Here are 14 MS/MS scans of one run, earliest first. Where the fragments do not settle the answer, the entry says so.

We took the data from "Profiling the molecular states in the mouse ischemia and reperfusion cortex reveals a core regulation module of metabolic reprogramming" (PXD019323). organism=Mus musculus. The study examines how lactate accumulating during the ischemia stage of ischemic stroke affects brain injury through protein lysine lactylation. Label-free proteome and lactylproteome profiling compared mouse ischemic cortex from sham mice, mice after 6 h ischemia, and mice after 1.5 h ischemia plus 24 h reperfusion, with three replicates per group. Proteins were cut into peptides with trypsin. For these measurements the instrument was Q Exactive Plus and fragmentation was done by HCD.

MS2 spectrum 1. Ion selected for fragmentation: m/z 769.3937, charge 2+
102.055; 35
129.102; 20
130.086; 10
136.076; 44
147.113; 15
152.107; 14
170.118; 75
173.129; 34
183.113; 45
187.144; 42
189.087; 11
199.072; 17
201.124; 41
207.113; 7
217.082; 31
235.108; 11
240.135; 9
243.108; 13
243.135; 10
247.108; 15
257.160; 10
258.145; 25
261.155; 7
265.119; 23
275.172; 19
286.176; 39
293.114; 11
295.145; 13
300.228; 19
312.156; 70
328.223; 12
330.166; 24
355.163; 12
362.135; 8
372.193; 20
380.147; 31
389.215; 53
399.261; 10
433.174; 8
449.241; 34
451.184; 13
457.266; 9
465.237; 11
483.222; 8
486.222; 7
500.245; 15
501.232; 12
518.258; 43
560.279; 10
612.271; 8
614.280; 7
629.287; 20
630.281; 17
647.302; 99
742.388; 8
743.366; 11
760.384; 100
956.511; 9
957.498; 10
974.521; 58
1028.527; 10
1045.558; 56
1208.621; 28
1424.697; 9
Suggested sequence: LSEYAK(hib)IEENQK
Certainty: fairly confident
Monoisotopic mass: 1536.7672 Da | Observed mass: 1536.773 Da | Order taken from the database: none
Fragment annotation:
imm. E: 102.06
y1-18: 129.10
y1-17: 130.09
imm. Y: 136.08
y1: 147.11
a2: 173.13
b2-18: 183.11
int. SE-28: 189.09
int. SE-18: 199.07
b2: 201.12
int. YA-28: 207.11
int. SE: 217.08
int. YA: 235.11
int. NQ: 243.11
int. IE: 243.14
y2-18: 257.16
y2-17: 258.15
int. EY-28: 265.12
y2: 275.17
int. AK(hib): 286.18
int. EY: 293.11
int. K(hib)I-28: 300.23
b3-18: 312.16
int. K(hib)I: 328.22
b3: 330.17
int. SEY-18: 362.14
int. SEY: 380.15
y3: 389.22
int. AK(hib)I: 399.26
int. YAK(hib): 449.24
int. SEYA: 451.18
int. K(hib)IE: 457.27
int. IEEN: 486.22
y4-18: 500.25
y4-17: 501.23
y4: 518.26
y5-18: 629.29
y5-17: 630.28
y5: 647.30
y6-17: 743.37
y6: 760.38
y7-18: 956.51
y7-17: 957.50
y7: 974.52
y8-17: 1028.53
y8: 1045.56
y9: 1208.62
y11: 1424.70

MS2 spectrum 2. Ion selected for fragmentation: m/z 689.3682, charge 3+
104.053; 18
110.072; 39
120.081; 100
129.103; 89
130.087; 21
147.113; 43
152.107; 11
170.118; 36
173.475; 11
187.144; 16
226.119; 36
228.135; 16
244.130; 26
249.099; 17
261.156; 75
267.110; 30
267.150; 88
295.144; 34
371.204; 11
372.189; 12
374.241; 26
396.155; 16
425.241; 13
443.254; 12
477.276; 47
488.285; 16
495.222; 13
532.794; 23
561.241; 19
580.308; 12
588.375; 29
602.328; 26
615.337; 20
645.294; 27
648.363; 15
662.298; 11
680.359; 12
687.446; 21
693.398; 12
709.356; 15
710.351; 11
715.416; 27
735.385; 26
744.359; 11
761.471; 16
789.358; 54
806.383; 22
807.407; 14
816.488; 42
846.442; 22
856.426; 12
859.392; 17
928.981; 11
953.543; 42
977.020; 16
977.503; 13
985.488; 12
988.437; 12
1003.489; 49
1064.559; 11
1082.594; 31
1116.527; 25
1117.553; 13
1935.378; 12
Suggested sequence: no peptide assigned
Observed mass: 2065.083 Da

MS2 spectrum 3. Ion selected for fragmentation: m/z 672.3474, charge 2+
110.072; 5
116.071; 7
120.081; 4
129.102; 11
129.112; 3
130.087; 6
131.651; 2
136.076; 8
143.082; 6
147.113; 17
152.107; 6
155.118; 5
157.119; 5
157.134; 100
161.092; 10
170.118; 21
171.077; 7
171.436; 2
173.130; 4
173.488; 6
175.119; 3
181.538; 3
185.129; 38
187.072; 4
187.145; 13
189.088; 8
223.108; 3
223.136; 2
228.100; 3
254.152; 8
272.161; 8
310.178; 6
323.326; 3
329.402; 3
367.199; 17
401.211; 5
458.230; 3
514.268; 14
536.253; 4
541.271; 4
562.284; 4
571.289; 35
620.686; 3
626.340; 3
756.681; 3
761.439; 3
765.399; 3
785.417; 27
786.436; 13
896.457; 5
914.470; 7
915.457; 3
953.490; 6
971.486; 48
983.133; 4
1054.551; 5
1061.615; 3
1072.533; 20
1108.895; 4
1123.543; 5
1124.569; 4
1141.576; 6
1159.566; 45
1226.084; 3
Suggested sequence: ALSTGEK(hib)GFGYK
Certainty: fairly confident
Monoisotopic mass: 1342.6769 Da | Observed mass: 1342.680 Da | Order taken from the database: A1-L2
Fragment annotation:
imm. F: 120.08
y1-18: 129.10
y1-17: 130.09
imm. Y: 136.08
y1: 147.11
a2: 157.13
int. ST-28: 161.09
int. ST-18: 171.08
b2: 185.13
int. GE: 187.07
int. ST: 189.09
b3-18: 254.15
b3: 272.16
y2: 310.18
y3: 367.20
y4: 514.27
y5: 571.29
y6: 785.42
y7-18: 896.46
y7: 914.47
y8: 971.49
y9: 1072.53
y10: 1159.57

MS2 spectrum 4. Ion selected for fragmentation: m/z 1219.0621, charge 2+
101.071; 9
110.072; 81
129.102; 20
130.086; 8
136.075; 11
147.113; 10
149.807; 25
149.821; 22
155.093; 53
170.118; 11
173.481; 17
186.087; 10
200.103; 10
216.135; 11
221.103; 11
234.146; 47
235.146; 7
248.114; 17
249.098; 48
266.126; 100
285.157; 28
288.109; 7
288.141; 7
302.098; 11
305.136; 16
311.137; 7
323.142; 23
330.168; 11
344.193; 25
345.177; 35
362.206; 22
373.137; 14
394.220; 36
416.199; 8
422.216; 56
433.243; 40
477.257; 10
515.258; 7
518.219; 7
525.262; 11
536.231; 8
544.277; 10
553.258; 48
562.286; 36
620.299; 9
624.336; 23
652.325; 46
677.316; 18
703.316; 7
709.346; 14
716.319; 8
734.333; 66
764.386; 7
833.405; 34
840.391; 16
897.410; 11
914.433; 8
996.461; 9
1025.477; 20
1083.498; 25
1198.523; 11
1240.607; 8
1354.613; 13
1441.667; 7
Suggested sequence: HQGVMVGM(ox)GQK(but)DSYVGDEAQSK
Certainty: fairly confident
Monoisotopic mass: 2436.1050 Da | Observed mass: 2436.110 Da | Order taken from the database: H1-Q2, M8-K11
Fragment annotation:
imm. Q: 101.07
imm. H: 110.07
y1-18: 129.10
y1-17: 130.09
imm. Y: 136.08
y1: 147.11
int. QG: 186.09
int. AQ: 200.10
y2-18: 216.14
y2: 234.15
b2-18: 248.11
b2-17: 249.10
b2: 266.13
int. QGV: 285.16
int. GVM: 288.14
int. GDE: 302.10
b3-18: 305.14
b3: 323.14
y3-18: 344.19
y3-17: 345.18
y3: 362.21
int. GDEA: 373.14
a4: 394.22
int. QGVM: 416.20
b4: 422.22
y4: 433.24
a5: 525.26
b5-17: 536.23
y5-18: 544.28
b5: 553.26
y5: 562.29
b11^2: 620.30
b6: 652.33
y6: 677.32
b7: 709.35
y7-18: 716.32
y7: 734.33
y8: 833.41
y9: 996.46
y10: 1083.50
y11: 1198.52
b12: 1354.61
b13: 1441.67

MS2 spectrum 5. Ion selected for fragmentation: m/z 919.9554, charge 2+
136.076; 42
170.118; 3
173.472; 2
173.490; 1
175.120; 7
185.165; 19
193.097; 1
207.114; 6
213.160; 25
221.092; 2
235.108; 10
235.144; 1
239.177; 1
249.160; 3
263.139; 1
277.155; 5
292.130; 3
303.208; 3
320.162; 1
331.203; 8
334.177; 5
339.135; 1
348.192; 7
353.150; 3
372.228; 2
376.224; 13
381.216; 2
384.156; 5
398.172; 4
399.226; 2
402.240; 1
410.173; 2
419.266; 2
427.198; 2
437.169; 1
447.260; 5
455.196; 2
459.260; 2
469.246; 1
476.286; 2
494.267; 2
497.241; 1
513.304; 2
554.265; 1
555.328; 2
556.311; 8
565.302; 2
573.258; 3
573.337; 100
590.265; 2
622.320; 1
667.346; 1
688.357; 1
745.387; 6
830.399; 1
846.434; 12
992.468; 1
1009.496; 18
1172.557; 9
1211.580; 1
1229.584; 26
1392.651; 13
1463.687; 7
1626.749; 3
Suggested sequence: VLYAYGYYTGDPSK(hib)R
Certainty: fairly confident
Monoisotopic mass: 1837.8887 Da | Observed mass: 1837.896 Da | Order taken from the database: V1-L2, S13-K14
Fragment annotation:
imm. Y: 136.08
y1: 175.12
a2: 185.17
int. YG-28: 193.10
int. YA-28: 207.11
b2: 213.16
int. YG: 221.09
int. YA: 235.11
int. LY-28: 249.16
int. LY: 277.16
int. AYG: 292.13
int. LYA: 348.19
y2-17: 372.23
b3: 376.22
int. PSK(hib)-18: 381.22
int. YGY: 384.16
int. YAY: 398.17
int. PSK(hib): 399.23
a4: 419.27
int. YTGD: 437.17
b4: 447.26
int. YAYG: 455.20
y3-17: 459.26
y3: 476.29
y4-18: 555.33
y4-17: 556.31
y4: 573.34
b6: 667.35
y5: 688.36
y6: 745.39
y7: 846.43
y8-17: 992.47
y8: 1009.50
y9: 1172.56
y10-18: 1211.58
y10: 1229.58
y11: 1392.65
y12: 1463.69
y13: 1626.75

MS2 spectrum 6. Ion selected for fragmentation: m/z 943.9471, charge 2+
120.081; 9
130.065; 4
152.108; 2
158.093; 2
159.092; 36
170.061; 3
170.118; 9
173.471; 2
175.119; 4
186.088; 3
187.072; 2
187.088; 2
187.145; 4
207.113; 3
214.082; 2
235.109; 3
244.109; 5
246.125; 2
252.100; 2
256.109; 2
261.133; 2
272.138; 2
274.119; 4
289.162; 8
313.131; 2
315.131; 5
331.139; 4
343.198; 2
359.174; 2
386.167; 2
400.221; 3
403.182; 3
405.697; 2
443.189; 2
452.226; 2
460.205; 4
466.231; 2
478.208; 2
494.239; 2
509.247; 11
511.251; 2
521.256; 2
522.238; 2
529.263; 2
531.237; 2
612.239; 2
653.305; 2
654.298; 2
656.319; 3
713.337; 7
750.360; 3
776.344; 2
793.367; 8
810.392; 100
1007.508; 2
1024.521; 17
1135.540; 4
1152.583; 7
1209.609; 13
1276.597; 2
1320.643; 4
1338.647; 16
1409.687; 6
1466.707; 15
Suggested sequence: FSWGAEGQK(hib)PGFGYGGR
Certainty: fairly confident
Monoisotopic mass: 1885.8747 Da | Observed mass: 1885.880 Da | Order taken from the database: F1-S2
Fragment annotation:
imm. F: 120.08
y1-17: 158.09
imm. W: 159.09
y1: 175.12
int. GQ: 186.09
int. EG: 187.07
a2: 207.11
b2: 235.11
int. WG: 244.11
int. SW-28: 246.13
int. SW-18: 256.11
y3-17: 272.14
int. SW: 274.12
y3: 289.16
int. SWG-18: 313.13
int. EGQ: 315.13
int. SWG: 331.14
int. QK(hib): 343.20
int. PGFG: 359.17
int. AEGQ: 386.17
int. GQK(hib): 400.22
b3-18: 403.18
y8^2: 405.70
y4: 452.23
b4: 478.21
y5: 509.25
int. PGFGY: 522.24
int. EGQK(hib): 529.26
b5-18: 531.24
y6: 656.32
y7: 713.34
y8-17: 793.37
y8: 810.39
y9: 1024.52
y10: 1152.58
y11: 1209.61
y12-18: 1320.64
y12: 1338.65
y13: 1409.69
y14: 1466.71

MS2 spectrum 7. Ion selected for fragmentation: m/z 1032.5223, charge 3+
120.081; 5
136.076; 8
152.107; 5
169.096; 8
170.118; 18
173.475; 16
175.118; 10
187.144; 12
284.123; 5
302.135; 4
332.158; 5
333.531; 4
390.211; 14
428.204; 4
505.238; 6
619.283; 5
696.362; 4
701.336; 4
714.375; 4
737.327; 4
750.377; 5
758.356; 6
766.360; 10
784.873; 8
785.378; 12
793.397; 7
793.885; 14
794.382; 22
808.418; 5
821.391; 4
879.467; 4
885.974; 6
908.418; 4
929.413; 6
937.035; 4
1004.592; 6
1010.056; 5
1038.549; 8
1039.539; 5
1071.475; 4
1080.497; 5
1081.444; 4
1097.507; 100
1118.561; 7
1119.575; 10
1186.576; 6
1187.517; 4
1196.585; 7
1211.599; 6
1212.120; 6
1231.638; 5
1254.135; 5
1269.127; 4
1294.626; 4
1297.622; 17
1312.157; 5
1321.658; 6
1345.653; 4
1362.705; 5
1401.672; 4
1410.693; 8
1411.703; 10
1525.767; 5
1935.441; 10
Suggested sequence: ETAENYLGHTAK(hib)NAVITVPAYFNDSQR
Certainty: fairly confident
Monoisotopic mass: 3094.4996 Da | Observed mass: 3094.545 Da | Order taken from the database: E1-A3, E4-K12, P19-A20, S25-Q26
Fragment annotation:
imm. F: 120.08
imm. Y: 136.08
int. PA: 169.10
y1: 175.12
b3-18: 284.12
b3: 302.14
y3: 390.21
y4: 505.24
y5: 619.28
b12^2: 701.34
b13^2: 758.36
y6: 766.36
b14-18^2: 784.87
b14-17^2: 785.38
b14^2: 793.89
b14^2 M+1: 794.38
y7: 929.41
b19-18^2: 1039.54
y9: 1097.51
y10: 1196.59
y11: 1297.62
b12: 1401.67
y12: 1410.69
y12 M+1: 1411.70

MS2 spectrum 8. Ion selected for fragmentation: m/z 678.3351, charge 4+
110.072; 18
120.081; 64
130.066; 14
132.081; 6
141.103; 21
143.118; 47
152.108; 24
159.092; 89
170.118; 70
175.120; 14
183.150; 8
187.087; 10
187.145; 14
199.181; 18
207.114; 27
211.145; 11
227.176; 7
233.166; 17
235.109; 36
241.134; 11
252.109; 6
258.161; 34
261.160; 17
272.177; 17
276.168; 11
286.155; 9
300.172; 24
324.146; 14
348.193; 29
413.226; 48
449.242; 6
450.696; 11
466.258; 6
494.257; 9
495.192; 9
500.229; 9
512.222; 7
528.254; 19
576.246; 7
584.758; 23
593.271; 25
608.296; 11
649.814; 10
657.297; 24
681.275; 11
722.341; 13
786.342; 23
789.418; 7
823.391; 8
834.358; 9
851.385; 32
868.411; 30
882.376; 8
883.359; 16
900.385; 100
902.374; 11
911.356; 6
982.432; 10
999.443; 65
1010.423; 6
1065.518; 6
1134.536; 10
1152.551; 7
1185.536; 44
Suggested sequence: GIWHNNEK(hib)SFLIWVNEEDHTR
Certainty: fairly confident
Monoisotopic mass: 2709.2936 Da | Observed mass: 2709.311 Da | Order taken from the database: G1-H4, F10-L11
Fragment annotation:
imm. H: 110.07
imm. F: 120.08
a2: 143.12
imm. W: 159.09
y1: 175.12
int. LI-28: 199.18
int. SF-28: 207.11
int. LI: 227.18
int. FL-28: 233.17
int. SF: 235.11
int. HN: 252.11
int. WV-28: 258.16
int. FL: 261.16
int. IW-28: 272.18
y2: 276.17
int. WV: 286.16
int. IW: 300.17
int. WH: 324.15
int. SFL: 348.19
y3: 413.23
int. K(hib)SF: 449.24
y7^2: 450.70
a4: 466.26
b4: 494.26
y8^2: 500.23
y4: 528.25
y9-17^2: 584.76
y9^2: 593.27
b5: 608.30
y10^2: 649.81
y5: 657.30
b6: 722.34
y6: 786.34
a7: 823.39
b7-17: 834.36
b7: 851.39
y7-18: 882.38
y7-17: 883.36
y7: 900.39
y8-17: 982.43
b8: 1065.52
b9-18: 1134.54
b9: 1152.55
y9: 1185.54

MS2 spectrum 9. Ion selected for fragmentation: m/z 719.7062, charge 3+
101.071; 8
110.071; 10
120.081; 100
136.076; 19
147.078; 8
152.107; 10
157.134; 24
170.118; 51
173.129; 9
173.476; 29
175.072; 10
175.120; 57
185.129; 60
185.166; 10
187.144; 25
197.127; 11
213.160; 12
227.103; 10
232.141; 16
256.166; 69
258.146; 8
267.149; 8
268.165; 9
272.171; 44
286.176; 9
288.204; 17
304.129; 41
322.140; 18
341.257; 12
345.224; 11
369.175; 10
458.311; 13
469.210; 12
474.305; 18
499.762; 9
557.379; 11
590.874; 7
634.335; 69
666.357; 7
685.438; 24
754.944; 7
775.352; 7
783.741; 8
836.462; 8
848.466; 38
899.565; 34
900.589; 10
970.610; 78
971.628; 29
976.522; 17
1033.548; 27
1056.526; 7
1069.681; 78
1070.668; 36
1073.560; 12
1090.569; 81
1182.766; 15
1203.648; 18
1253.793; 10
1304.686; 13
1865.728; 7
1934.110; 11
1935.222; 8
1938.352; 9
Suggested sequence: SSFFVN(deam)GLTLGGQK(hib)C(cam)SVIR
Certainty: fairly confident
Monoisotopic mass: 2156.0936 Da | Observed mass: 2156.097 Da | Order taken from the database: V5-L8, S16-V17
Fragment annotation:
imm. Q: 101.07
imm. F: 120.08
a2: 147.08
b2: 175.07
y1: 175.12
y2: 288.20
b3-18: 304.13
b3: 322.14
b4: 469.21
y4: 474.31
y5: 634.34
y6: 848.47
y7: 976.52
y8: 1033.55
y9: 1090.57
y10: 1203.65
y11: 1304.69

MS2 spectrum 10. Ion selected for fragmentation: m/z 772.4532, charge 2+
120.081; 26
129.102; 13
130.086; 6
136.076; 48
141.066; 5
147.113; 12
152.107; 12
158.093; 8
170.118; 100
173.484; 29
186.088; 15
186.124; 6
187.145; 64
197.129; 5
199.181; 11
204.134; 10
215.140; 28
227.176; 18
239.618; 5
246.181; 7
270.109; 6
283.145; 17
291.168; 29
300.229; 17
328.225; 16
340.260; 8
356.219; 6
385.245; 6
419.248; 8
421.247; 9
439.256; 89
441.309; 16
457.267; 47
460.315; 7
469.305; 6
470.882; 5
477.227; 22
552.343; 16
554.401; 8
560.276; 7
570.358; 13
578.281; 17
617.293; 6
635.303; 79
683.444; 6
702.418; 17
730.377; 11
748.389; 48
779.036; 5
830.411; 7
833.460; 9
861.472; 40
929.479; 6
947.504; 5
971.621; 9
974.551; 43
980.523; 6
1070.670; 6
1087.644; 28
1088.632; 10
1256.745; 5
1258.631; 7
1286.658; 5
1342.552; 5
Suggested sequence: ELK(hib)LLLLGTGESGK
Certainty: fairly confident
Monoisotopic mass: 1542.8869 Da | Observed mass: 1542.892 Da | Order taken from the database: E1-K3, G10-E11
Fragment annotation:
y1-18: 129.10
y1-17: 130.09
y1: 147.11
y2-18: 186.12
int. LL-28: 199.18
y2: 204.13
a2: 215.14
int. LL: 227.18
y3: 291.17
int. LK(hib)-28: 300.23
int. LK(hib): 328.23
int. LLL: 340.26
int. LLGT: 385.25
b3-18: 439.26
int. LK(hib)L: 441.31
b3: 457.27
y5: 477.23
b4-18: 552.34
y6-18: 560.28
b4: 570.36
y6: 578.28
y7-18: 617.29
y7: 635.30
b5: 683.44
y8-18: 730.38
y8: 748.39
y9: 861.47
y10: 974.55
y11: 1087.64

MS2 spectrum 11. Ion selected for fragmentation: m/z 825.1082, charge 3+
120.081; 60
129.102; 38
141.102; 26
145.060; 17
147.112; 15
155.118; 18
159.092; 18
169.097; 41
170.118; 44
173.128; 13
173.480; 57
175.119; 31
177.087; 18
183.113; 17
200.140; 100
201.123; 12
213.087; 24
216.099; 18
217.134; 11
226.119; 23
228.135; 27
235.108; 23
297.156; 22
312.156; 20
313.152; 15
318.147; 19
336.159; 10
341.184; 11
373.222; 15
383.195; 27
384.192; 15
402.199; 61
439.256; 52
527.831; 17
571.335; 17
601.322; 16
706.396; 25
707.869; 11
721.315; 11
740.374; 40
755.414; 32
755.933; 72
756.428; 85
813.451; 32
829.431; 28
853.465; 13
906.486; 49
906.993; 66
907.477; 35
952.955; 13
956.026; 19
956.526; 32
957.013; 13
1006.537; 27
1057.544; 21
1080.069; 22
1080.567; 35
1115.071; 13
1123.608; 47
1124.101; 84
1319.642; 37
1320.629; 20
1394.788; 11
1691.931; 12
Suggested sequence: NISFTVWDVGGQDK(hib)IRPLWR
Certainty: leaning
Observed mass: 2472.303 Da
Fragment annotation:
imm. F: 120.08
imm. W: 159.09
y1: 175.12
a2: 200.14
b2: 228.14
b3-18: 297.16
int. SFT-18: 318.15
int. SFT: 336.16
y7^2: 527.83
y4: 571.34
y11^2: 706.40
y12^2: 755.93
y13^2: 813.45
y14^2: 906.49
y14^2 M+1: 906.99
y15^2: 956.03
y15^2 M+1: 956.53
y16^2: 1006.54
y17^2: 1080.07
y17^2 M+1: 1080.57
y18-17^2: 1115.07
y18^2: 1123.61
y18^2 M+1: 1124.10

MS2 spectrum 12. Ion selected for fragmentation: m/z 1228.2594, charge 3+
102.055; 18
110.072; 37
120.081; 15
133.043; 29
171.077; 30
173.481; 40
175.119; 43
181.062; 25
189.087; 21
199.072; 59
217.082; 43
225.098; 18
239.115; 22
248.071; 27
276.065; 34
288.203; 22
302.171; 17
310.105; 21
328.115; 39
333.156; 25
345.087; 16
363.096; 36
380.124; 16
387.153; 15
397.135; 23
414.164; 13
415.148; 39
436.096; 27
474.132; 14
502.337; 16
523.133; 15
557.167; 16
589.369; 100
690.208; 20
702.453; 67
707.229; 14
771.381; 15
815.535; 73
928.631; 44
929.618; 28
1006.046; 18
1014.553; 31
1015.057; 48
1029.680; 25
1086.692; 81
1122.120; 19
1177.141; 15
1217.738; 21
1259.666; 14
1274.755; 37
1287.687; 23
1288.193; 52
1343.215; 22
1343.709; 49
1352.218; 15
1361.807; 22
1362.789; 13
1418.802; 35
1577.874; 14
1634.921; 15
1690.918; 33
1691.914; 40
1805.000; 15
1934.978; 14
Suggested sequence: ESESC(cam)DC(cam)LQGFQLTHSLGGGTGSGMGTLLISK(hib)IR
Certainty: fairly confident
Monoisotopic mass: 3681.7437 Da | Observed mass: 3681.756 Da | Order taken from the database: E1-S2, E3-Q9, G10-T14, H15-L17, G18-T21, G22-S23
Fragment annotation:
a1: 102.06
imm. H: 110.07
imm. F: 120.08
imm. C(cam): 133.04
y1: 175.12
a2: 189.09
b2-18: 199.07
b2: 217.08
int. HS: 225.10
int. TH: 239.12
int. SC(cam): 248.07
int. C(cam)D: 276.07
y2: 288.20
int. SK(hib): 302.17
b3-18: 328.12
int. QGF: 333.16
int. SC(cam)D-18: 345.09
int. SC(cam)D: 363.10
b4-18: 415.15
int. C(cam)DC(cam): 436.10
y3: 502.34
int. SC(cam)DC(cam): 523.13
y4: 589.37
b6-18: 690.21
y5: 702.45
y6: 815.54
y7: 928.63
y20-17^2: 1006.05
y20^2: 1014.55
y20^2 M+1: 1015.06
y8: 1029.68
y9: 1086.69
y23-17^2: 1177.14
y10: 1217.74
y11: 1274.76
y25^2: 1287.69
y25^2 M+1: 1288.19
y26-17^2: 1343.22
y26-17^2 M+1: 1343.71
y13: 1418.80
y17: 1690.92
y17 M+1: 1691.91

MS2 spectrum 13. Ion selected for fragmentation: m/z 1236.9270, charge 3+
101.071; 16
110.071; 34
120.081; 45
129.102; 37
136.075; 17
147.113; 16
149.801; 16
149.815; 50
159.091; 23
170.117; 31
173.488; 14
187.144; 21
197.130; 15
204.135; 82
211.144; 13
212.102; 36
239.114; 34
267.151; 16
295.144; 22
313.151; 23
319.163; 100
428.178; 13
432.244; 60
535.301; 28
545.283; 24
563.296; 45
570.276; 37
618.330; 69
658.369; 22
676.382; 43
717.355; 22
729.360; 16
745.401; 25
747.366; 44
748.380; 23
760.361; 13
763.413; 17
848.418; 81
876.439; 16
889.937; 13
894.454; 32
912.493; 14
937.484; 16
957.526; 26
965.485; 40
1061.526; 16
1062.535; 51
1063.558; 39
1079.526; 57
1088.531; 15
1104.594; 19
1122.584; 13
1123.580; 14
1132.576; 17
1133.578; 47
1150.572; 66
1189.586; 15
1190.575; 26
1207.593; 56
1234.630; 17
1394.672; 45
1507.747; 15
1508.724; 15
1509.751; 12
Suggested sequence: HTGPGILSMANAGPNTN(deam)GSQFFIC(cam)TAK(hib)TEWLDGK at M+1
Certainty: leaning
Not ruled out: HTGPGILSMANAGPN(deam)TNGSQFFIC(cam)TAK(hib)TEWLDGK at M+1 (doubtful)
Observed mass: 3707.759 Da (M+1 peak)
Fragment annotation for the first candidate:
imm. Q: 101.07
imm. H: 110.07
imm. F: 120.08
y1-18: 129.10
y1: 147.11
imm. W: 159.09
y2: 204.14
int. PN: 212.10
b2: 239.11
int. FF-28: 267.15
int. FF: 295.14
int. PNT: 313.15
y3: 319.16
int. PNTN(deam): 428.18
y4: 432.24
a6: 535.30
b6-18: 545.28
b6: 563.30
y5: 618.33
b7-18: 658.37
b7: 676.38
y6-18: 729.36
b8-18: 745.40
y6: 747.37
b16^2: 760.36
b8: 763.41
y7: 848.42
b9-18: 876.44
b9: 894.45
b10: 965.49
b11-18: 1061.53
y8: 1062.54
b11: 1079.53
b12-18: 1132.58
y9: 1133.58
b12: 1150.57
b13-18: 1189.59
b13-17: 1190.58
b13: 1207.59
y10: 1234.63
y11: 1394.67
y12: 1507.75

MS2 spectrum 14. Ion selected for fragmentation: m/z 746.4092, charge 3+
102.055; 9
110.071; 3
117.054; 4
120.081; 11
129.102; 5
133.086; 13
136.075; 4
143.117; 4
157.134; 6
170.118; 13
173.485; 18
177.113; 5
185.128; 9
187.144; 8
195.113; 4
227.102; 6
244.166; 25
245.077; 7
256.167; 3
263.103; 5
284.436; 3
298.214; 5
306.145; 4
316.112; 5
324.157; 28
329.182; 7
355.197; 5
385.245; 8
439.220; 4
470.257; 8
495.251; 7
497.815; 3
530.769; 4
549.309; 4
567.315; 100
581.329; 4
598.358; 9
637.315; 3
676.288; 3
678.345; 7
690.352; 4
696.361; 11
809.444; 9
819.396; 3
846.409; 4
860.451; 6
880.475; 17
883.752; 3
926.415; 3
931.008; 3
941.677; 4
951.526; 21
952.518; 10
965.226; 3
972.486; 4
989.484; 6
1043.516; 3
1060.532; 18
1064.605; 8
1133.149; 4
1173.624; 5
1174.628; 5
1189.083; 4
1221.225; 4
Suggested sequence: GLK(hib)NVFDEAILAALEPPEPK
Certainty: fairly confident
Monoisotopic mass: 2236.1991 Da | Observed mass: 2236.206 Da | Order taken from the database: G1-K3, N4-V5, F6-D7, P17-E18, P19-K20
Fragment annotation:
imm. E: 102.06
imm. F: 120.08
y1-18: 129.10
a2: 143.12
int. AI-28: 157.13
int. AI: 185.13
int. PP: 195.11
int. EP: 227.10
y2: 244.17
int. DE: 245.08
int. LAA: 256.17
int. FD: 263.10
int. AIL: 298.21
int. EPP-18: 306.15
int. DEA: 316.11
int. EPP: 324.16
int. K(hib)N: 329.18
y3-18: 355.20
b3: 385.25
y4: 470.26
b8^2: 495.25
b9^2: 530.77
y5-18: 549.31
y5: 567.32
b5-17: 581.33
b5: 598.36
y6-18: 678.35
y6: 696.36
y7: 809.44
b7: 860.45
y8: 880.48
y9: 951.53
b8: 989.48
b9-17: 1043.52
b9: 1060.53
y10: 1064.61
b10: 1173.62
b10 M+1: 1174.63